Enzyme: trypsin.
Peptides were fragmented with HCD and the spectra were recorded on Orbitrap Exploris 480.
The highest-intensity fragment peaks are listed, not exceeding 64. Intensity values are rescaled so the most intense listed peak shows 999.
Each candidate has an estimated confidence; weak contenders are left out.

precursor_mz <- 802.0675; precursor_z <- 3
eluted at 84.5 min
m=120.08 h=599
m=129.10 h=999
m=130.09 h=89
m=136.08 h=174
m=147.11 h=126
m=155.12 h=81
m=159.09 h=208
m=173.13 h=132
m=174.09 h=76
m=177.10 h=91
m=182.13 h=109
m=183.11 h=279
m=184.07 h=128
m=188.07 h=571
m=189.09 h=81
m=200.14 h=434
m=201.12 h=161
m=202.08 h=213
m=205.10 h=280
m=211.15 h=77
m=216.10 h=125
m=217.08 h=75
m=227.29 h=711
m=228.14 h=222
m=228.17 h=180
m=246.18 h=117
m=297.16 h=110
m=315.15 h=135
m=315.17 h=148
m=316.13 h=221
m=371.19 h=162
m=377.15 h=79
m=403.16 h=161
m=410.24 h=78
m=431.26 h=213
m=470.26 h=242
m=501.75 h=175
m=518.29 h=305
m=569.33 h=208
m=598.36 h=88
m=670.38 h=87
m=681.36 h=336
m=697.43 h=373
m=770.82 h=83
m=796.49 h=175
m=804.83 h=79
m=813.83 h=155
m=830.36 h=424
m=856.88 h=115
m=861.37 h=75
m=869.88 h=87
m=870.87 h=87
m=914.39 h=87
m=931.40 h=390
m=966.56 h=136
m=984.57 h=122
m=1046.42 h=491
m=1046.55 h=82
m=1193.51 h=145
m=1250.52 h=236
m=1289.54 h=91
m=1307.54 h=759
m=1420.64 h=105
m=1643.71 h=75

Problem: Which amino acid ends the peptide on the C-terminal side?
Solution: K = lysine.

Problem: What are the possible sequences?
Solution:
- VKPTTAVVTSLGGFDTC[+45.9877]YSGQVK 99%

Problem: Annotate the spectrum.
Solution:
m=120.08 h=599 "immonium F"
m=129.10 h=999 "y1-H2O"
m=130.09 h=89 "y1-NH3"
m=136.08 h=174 "immonium Y"
m=147.11 h=126 "y1"
m=155.12 h=81 "none"
m=159.09 h=208 "none"
m=173.13 h=132 "internal-VT-CO"
m=174.09 h=76 "none"
m=177.10 h=91 "internal-GF-CO"
m=182.13 h=109 "none"
m=183.11 h=279 "internal-VT-H2O"
m=184.07 h=128 "none"
m=188.07 h=571 "none"
m=189.09 h=81 "internal-TS"
m=200.14 h=434 "internal-QV-CO"
m=201.12 h=161 "internal-VT"
m=202.08 h=213 "none"
m=205.10 h=280 "internal-GF"
m=211.15 h=77 "b2-NH3"
m=216.10 h=125 "none"
m=217.08 h=75 "internal-DT"
m=227.29 h=711 "none"
m=228.14 h=222 "internal-QV"
m=228.17 h=180 "b2"
m=246.18 h=117 "y2"
m=297.16 h=110 "none"
m=315.15 h=135 "none"
m=315.17 h=148 "internal-SLGG"
m=316.13 h=221 "none"
m=371.19 h=162 "internal-PTTA"
m=377.15 h=79 "internal-GGFD"
m=403.16 h=161 "none"
m=410.24 h=78 "none"
m=431.26 h=213 "y4"
m=470.26 h=242 "internal-PTTAV"
m=501.75 h=175 "none"
m=518.29 h=305 "y5"
m=569.33 h=208 "b12-NH3++"
m=598.36 h=88 "b6"
m=670.38 h=87 "none"
m=681.36 h=336 "y6"
m=697.43 h=373 "b7"
m=770.82 h=83 "none"
m=796.49 h=175 "b8"
m=804.83 h=79 "none"
m=813.83 h=155 "none"
m=830.36 h=424 "y7"
m=856.88 h=115 "none"
m=861.37 h=75 "none"
m=869.88 h=87 "none"
m=870.87 h=87 "none"
m=914.39 h=87 "none"
m=931.40 h=390 "y8"
m=966.56 h=136 "b10-H2O"
m=984.57 h=122 "b10"
m=1046.42 h=491 "none"
m=1046.55 h=82 "none"
m=1193.51 h=145 "y10"
m=1250.52 h=236 "y11"
m=1289.54 h=91 "y12-H2O"
m=1307.54 h=759 "y12"
m=1420.64 h=105 "y13"
m=1643.71 h=75 "none"

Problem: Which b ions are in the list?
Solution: b2, b6, b7, b8 and b10.

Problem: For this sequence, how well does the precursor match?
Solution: -0.3 ppm, based on a calculated m/z of 802.0677.

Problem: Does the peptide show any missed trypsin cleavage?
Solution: Zero.

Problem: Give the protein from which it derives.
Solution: Eukaryotic aspartyl protease family protein (MOJ9.20, F4K5B9), residues 358 to 380 (other genes whose proteins hold it: 2).